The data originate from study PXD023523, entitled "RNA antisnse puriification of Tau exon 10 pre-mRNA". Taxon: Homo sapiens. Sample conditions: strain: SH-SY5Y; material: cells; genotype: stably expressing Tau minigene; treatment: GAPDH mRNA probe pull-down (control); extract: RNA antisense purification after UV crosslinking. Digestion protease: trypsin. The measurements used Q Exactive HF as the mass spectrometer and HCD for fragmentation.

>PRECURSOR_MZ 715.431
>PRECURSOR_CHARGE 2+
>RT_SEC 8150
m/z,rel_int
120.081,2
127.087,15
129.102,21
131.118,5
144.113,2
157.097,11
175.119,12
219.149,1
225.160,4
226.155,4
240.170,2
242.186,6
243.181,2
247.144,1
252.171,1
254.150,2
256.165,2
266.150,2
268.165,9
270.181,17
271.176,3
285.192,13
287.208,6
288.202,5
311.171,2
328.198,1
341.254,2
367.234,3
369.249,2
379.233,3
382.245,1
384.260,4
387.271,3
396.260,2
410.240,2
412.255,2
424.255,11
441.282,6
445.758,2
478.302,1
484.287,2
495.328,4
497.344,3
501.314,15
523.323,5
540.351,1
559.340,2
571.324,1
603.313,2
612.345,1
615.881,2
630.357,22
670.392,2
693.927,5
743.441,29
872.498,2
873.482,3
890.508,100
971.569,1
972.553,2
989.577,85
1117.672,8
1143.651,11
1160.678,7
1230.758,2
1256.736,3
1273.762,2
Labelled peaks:
175.119: y1 +R
288.202: y2 +I
387.271: y3 +V
501.314: y4 +N
630.357: y5 +E
743.441: y6 +L
890.508: y7 +F
445.758: y7²⁺
989.577: y8 +V
1160.678: y9 +K[+43.0058]
1273.762: y10 +L
157.097: b2 +GV
270.181: b3 +L
441.282: b4 +K[+43.0058]
540.351: b5 +V
271.176: y2-NH3
484.287: y4-NH3
612.345: y5-H2O
872.498: y7-H2O
873.482: y7-NH3
971.569: y8-H2O
972.553: y8-NH3
1143.651: y9-NH3
1256.736: y10-NH3
252.171: b3-H2O
424.255: b4-NH3
523.323: b5-NH3
670.392: b6-NH3
129.102: a2
242.186: a3
219.149: VF-CO internal
247.144: VF internal
285.192: LK[+43.0058] internal
384.260: VLK[+43.0058] internal
120.081: imm. F
Suggested sequence: GVLK[+43.0058]VFLENVIR
Confidence: 90%
Mods: carbamylation on K4
Chemical formula: C66H112N18O17
Theoretical neutral mass: 1428.8453 Da
Explained intensity: 79%
Bond coverage: 10 of 11
From protein: Histone H4 (H4C1, P62805)
Neutral mass: 1428.847 Da
Order not shown by the fragments: G1-V2